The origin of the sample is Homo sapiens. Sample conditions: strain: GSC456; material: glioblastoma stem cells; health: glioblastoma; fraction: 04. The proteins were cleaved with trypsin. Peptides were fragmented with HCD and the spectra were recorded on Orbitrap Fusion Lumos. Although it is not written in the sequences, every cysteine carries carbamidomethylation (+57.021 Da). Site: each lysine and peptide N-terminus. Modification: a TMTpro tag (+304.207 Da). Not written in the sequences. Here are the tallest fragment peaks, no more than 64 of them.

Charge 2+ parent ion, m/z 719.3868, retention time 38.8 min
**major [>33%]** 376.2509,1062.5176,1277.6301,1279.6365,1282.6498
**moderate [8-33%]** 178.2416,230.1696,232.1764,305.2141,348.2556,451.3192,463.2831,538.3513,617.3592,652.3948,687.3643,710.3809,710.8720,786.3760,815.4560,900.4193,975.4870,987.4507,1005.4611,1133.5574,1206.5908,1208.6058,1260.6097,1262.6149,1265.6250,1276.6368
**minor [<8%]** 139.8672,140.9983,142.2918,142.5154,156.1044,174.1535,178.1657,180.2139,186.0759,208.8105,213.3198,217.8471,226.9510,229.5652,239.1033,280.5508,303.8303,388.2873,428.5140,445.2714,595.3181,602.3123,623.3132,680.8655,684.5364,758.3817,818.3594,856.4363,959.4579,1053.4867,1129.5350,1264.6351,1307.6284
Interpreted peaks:
y1 +K: 451.3192
y2 +S: 538.3513
y3 +N: 652.3948
y4 +Y: 815.4560
y5 +C: 975.4870
y6 +S: 1062.5176
b1 +A: 376.2509
b2 +S: 463.2831
b3 +C: 623.3132
b4 +Y: 786.3760
b5 +N: 900.4193
b6 +S: 987.4507
b2-H2O: 445.2714
a1: 348.2556
a3: 595.3181
a4: 758.3817
a6: 959.4579
precursor-H2O(2+): 710.3809
precursor-NH3(2+): 710.8720
tag ion: 305.2141
Match: ASCYNSK
Confidence in the match: 99%
Modified residues: only the fixed ones
Chemical formula: C49[13C]14H102N12[15N]4O19S
Bonds covered: 6 of 6
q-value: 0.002
Protein match: Trimethyllysine dioxygenase, mitochondrial (TMLHE, Q9NVH6)
Residues: 83-89
Species: Homo sapiens
Measured neutral mass: 1436.759 Da
Peptide ends: one end was not made by the enzyme
Order not shown by the fragments: none